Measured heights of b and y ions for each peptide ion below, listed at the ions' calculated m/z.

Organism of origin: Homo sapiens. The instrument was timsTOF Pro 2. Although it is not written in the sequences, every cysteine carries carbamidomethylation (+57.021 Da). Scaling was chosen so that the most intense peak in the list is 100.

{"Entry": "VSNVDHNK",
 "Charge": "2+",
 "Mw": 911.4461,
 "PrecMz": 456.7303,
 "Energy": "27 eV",
 "peaks": [[261.156,44,"y2"],[301.151,41,"b3"],[398.215,39,"y3"],[513.242,100,"y4"],[612.310,20,"y5"],[652.305,27,"b6"],[726.353,55,"y6"],[813.385,52,"y7"]]}

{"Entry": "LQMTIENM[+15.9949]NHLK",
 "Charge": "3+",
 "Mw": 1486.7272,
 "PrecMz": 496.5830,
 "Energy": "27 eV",
 "peaks": [[242.150,60,"b2"],[397.256,58,"y3"],[451.213,75,"y7++"],[511.299,16,"y4"],[558.279,100,"y9++"],[587.322,52,"b5"],[901.420,76,"y7"],[1014.504,15,"y8"]]}

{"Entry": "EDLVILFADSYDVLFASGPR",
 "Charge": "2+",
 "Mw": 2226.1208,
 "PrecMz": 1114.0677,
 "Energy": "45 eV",
 "peaks": [[457.229,73,"b4"],[487.262,56,"y5"],[570.313,58,"b5"],[634.331,47,"y6"],[683.397,53,"b6"],[747.415,100,"y7"],[830.466,24,"b7"],[846.483,53,"y8"],[901.503,24,"b8"],[1124.573,22,"y10"]]}